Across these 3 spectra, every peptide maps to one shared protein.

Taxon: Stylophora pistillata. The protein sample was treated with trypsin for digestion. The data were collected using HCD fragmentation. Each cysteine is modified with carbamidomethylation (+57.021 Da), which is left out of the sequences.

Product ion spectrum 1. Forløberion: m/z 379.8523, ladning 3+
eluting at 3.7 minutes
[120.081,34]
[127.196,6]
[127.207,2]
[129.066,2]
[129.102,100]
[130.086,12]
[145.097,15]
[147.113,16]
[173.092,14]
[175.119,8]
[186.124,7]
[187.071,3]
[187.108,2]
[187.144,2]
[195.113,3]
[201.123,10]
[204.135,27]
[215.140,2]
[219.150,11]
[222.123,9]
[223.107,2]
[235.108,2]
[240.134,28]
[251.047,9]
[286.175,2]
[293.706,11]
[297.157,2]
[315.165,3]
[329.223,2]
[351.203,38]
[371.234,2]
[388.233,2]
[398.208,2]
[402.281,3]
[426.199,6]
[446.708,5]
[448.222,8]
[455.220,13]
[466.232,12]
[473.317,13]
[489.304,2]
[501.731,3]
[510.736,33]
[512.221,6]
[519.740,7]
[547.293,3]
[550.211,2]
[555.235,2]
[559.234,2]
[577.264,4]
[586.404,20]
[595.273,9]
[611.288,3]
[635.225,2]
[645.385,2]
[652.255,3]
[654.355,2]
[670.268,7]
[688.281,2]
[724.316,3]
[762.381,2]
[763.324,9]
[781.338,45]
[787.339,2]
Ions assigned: {"147.11": "y1 +K", "204.14": "y2 +G", "351.20": "y3 +F", "466.23": "y4 +D", "595.27": "y5 +E", "724.32": "y6 +E", "781.34": "y7 +G", "455.22": "y8++ +K", "519.74": "y9++ +E", "129.10": "y1-H2O", "130.09": "y1-NH3", "186.12": "y2-H2O", "187.11": "y2-NH3", "448.22": "y4-H2O", "577.26": "y5-H2O", "763.32": "y7-H2O", "446.71": "y8-NH3++", "510.74": "y9-H2O++", "201.12": "a2", "187.07": "internal-GE", "297.16": "internal-EKG-H2O", "315.17": "internal-EKG", "120.08": "imm F"}
ID: VEKGEEDFGK (99%)

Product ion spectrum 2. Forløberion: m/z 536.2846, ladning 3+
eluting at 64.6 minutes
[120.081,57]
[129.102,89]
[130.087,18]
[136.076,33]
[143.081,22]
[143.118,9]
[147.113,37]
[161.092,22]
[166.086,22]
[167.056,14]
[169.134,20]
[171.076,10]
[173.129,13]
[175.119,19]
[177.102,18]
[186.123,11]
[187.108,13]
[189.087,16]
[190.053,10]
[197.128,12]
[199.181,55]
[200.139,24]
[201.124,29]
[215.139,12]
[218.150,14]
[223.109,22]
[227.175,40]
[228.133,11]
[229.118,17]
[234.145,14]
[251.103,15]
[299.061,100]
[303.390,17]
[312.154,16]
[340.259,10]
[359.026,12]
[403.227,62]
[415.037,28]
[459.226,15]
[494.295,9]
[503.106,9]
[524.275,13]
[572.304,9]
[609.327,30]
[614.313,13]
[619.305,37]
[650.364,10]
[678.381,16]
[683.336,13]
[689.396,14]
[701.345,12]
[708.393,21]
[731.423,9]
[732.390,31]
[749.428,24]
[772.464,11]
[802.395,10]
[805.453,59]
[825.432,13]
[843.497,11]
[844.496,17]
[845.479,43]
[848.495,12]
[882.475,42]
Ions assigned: {"147.11": "y1 +K", "234.15": "y2 +S", "494.30": "y4 +FI", "609.33": "y5 +D", "708.39": "y6 +V", "805.45": "y7 +P", "403.23": "y7++", "614.31": "b6", "701.35": "b7 +S", "802.40": "b8 +T", "129.10": "y1-H2O", "130.09": "y1-NH3", "683.34": "b7-H2O", "143.12": "a2", "312.15": "internal-PVD", "459.23": "internal-PVDF", "572.30": "internal-PVDFI", "120.08": "imm F"}
ID: LGKGEESTPVDFISK (99%)

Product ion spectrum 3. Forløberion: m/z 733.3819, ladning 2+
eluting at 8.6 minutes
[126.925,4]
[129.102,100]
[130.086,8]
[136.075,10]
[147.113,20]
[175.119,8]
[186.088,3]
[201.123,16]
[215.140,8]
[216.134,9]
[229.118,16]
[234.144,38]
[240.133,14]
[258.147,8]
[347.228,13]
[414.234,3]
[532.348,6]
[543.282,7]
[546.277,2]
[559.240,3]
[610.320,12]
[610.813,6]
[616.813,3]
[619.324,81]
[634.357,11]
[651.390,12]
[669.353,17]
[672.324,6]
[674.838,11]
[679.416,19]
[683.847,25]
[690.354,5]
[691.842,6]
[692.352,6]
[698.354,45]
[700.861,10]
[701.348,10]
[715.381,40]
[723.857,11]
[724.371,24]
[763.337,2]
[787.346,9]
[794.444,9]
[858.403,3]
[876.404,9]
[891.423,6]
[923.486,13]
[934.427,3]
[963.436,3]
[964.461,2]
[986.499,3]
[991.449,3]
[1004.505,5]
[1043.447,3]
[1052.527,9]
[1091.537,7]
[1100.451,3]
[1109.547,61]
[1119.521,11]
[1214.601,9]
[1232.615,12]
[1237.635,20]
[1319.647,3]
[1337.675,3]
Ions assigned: {"147.11": "y1 +K", "234.14": "y2 +S", "347.23": "y3 +I", "532.35": "y5 +GK", "679.42": "y6 +F", "794.44": "y7 +D", "923.49": "y8 +E", "1052.53": "y9 +E", "1109.55": "y10 +G", "1237.64": "y11 +K", "619.32": "y11++", "683.85": "y12++ +E", "229.12": "b2 +VE", "414.23": "b4 +KG", "543.28": "b5 +E", "672.32": "b6 +E", "787.35": "b7 +D", "934.43": "b8 +F", "991.45": "b9 +G", "1119.52": "b10 +K", "1232.62": "b11 +I", "616.81": "b11++", "1319.65": "b12 +S", "129.10": "y1-H2O", "130.09": "y1-NH3", "216.13": "y2-H2O", "1091.54": "y10-H2O", "546.28": "y10-H2O++", "610.32": "y11-H2O++", "610.81": "y11-NH3++", "674.84": "y12-H2O++", "1214.60": "b11-H2O", "201.12": "a2", "963.44": "a9", "724.37": "parent-H2O++", "240.13": "internal-EK-H2O", "258.15": "internal-EK"}
ID: VEKGEEDFGKISK (99%)

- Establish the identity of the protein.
  Sorting nexin-2 (SNX2, A0A2B4SIB3).

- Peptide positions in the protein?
  LGKGEESTPVDFISK (194-208), VEKGEEDFGK (431-440), VEKGEEDFGKISK (431-443).

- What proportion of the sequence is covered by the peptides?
  28 of 493 residues (6%).